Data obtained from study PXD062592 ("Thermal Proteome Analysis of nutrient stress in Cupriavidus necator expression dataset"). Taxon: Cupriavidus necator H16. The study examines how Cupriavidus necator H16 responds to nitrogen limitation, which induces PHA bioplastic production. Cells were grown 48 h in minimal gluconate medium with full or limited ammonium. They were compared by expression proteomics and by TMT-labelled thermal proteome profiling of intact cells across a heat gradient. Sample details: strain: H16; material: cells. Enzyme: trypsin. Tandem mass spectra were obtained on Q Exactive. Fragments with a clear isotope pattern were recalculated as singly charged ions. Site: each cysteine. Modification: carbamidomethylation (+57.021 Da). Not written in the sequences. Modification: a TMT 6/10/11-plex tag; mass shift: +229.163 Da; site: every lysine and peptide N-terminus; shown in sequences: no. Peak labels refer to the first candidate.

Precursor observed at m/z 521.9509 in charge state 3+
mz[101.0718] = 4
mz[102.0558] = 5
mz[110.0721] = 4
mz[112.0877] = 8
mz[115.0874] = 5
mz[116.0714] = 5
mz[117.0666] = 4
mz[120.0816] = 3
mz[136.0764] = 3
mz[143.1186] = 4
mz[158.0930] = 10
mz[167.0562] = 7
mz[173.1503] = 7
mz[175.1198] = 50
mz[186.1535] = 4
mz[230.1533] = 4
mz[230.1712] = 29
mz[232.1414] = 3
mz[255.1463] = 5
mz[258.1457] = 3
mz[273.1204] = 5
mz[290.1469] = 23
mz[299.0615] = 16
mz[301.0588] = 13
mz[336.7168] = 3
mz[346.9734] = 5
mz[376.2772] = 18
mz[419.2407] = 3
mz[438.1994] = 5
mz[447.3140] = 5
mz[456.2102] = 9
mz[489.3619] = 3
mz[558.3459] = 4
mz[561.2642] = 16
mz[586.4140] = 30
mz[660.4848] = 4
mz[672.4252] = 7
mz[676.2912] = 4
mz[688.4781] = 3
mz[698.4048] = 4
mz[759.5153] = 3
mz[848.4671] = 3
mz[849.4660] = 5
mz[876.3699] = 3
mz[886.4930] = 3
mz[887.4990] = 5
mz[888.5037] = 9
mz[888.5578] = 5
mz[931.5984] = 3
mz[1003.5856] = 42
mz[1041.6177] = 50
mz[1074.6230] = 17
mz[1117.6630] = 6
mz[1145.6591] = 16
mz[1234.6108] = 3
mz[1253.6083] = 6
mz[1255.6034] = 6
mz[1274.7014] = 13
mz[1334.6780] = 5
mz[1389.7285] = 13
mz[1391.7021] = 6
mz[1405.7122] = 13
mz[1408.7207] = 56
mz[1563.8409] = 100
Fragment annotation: 175.1198 (y1), 290.1469 (y2), 561.2642 (y5), 676.2912 (y6), 876.3699 (y8), 688.4781 (b2), 759.5153 (b3), 888.5578 (b4), 1003.5856 (b5), 1074.6230 (b6), 1145.6591 (b7), 1274.7014 (b8), 1389.7285 (b9), 158.0930 (y1-NH3), 273.1204 (y2-NH3), 660.4848 (a2), 1117.6630 (a7), 1563.8409 (precursor), 558.3459 (internal KAE), 102.0558 (imm. E), 112.0877 (imm. R-NH3), 230.1712 (whole tag)
Best candidate: TKAEDAAEDR [99%]
Elemental formula: C59[13C]8H112N16[15N]2O24; Error: +0.2 ppm; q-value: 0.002; Protein match: ATP-dependent protease ATPase subunit HslU (hslU, Q0KF69); Order not shown by the fragments: T1-K2